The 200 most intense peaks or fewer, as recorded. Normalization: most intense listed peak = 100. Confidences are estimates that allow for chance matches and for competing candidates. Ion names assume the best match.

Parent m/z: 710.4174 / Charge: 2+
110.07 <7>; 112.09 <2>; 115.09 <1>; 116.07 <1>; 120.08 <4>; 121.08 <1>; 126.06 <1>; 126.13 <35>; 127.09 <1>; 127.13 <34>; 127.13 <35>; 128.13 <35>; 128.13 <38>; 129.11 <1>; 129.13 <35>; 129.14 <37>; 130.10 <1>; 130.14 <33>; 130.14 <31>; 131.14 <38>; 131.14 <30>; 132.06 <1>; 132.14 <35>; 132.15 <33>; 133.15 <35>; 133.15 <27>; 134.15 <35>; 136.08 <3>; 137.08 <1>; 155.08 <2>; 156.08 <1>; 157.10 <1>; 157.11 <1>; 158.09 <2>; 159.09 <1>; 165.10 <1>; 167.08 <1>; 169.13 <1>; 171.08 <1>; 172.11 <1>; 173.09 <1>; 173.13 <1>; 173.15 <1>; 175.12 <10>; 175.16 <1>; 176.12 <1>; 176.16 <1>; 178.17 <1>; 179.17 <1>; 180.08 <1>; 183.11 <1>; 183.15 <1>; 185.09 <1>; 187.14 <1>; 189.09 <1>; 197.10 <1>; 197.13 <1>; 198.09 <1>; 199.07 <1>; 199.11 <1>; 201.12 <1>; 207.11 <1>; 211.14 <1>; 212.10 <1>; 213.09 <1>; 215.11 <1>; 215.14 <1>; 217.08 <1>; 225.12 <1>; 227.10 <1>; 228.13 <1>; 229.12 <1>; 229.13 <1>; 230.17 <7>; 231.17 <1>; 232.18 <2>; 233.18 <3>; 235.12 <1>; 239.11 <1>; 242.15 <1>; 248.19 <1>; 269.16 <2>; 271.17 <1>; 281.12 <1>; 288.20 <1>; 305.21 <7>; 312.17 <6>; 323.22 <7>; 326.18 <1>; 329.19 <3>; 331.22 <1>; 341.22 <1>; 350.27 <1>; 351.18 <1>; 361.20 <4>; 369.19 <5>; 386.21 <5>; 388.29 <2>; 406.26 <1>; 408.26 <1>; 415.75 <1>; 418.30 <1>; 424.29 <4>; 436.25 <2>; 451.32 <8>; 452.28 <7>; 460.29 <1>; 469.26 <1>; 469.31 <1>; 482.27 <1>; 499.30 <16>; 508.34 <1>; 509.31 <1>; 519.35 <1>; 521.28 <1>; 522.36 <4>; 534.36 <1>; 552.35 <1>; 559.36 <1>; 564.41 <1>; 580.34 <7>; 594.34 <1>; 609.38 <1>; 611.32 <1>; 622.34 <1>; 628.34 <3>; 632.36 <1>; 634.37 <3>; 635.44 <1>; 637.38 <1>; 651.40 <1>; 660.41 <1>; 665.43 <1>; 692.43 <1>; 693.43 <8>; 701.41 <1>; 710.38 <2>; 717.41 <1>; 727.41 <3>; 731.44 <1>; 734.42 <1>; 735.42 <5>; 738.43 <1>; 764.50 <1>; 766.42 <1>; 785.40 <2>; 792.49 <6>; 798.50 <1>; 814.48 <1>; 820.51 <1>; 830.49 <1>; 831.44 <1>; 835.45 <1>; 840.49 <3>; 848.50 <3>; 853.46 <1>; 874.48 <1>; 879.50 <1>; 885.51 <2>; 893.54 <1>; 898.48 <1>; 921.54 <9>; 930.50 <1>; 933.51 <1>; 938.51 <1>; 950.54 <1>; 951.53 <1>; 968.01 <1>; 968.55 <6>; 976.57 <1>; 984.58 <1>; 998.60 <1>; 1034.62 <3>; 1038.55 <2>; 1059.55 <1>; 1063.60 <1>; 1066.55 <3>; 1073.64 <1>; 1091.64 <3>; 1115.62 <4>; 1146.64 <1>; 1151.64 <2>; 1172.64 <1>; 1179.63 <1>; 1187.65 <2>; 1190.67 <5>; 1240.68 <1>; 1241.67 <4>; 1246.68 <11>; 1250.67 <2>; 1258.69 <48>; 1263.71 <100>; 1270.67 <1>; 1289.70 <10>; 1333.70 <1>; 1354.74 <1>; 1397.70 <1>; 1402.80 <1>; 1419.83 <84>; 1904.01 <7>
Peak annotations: 112.09 imm R-NH3, 120.08 imm F, 121.08 imm F iso1, 126.13 reporter, 127.13 reporter, 127.13 reporter, 128.13 reporter, 128.13 reporter, 129.11 imm R, 129.13 reporter, 129.14 reporter, 130.14 reporter, 130.14 reporter, 131.14 reporter, 131.14 reporter, 132.14 reporter, 132.15 reporter, 133.15 reporter, 133.15 reporter, 134.15 reporter, 157.11 y1-H2O, 158.09 y1-NH3, 175.12 y1, 176.12 y1 iso1, 212.10 int. GPG, 215.11 y2-NH3, 305.21 cleaved tag, 312.17 y3-NH3, 329.19 y3, 341.22 int. QLV, 369.19 y4-NH3, 386.21 y4, 424.29 a1, 452.28 b1, 482.27 y5-NH3, 499.30 y5, 552.35 a2, 580.34 b2, 611.32 y6-NH3, 628.34 y6, 665.43 a3, 693.43 b3, 701.41 parent-H2O++, 727.41 y7, 764.50 a4, 792.49 b4, 840.49 y8, 893.54 a5, 921.54 b5, 950.54 y9-H2O, 951.53 y9-NH3, 968.55 y9, 1034.62 b6, 1073.64 b7-H2O, 1091.64 b7, 1419.83 parent
Candidate: [+304.2071]-FQLVELGPGR (secure, 99%)
PTMs: a TMTpro tag on the N-terminus
Formula: C59[13C]7H107N15[15N]2O17
Monoisotopic mass: 1418.8206 Da
Matched intensity: 69%
Bond coverage: 8 of 9
Protein's organism: Python bivittatus
Stretches of unproven order: P8-G9

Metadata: The sample was prepared from Python bivittatus. Sample conditions: material: heart ventricle tissue; mixed: pooled feeding timepoints (TMT multiplex). Peptides were produced with trypsin as the protease. Analysis was carried out on Q Exactive HF-X. These are deconvoluted peaks, so an ion of higher charge, the precursor included, can appear at its 1+ m/z.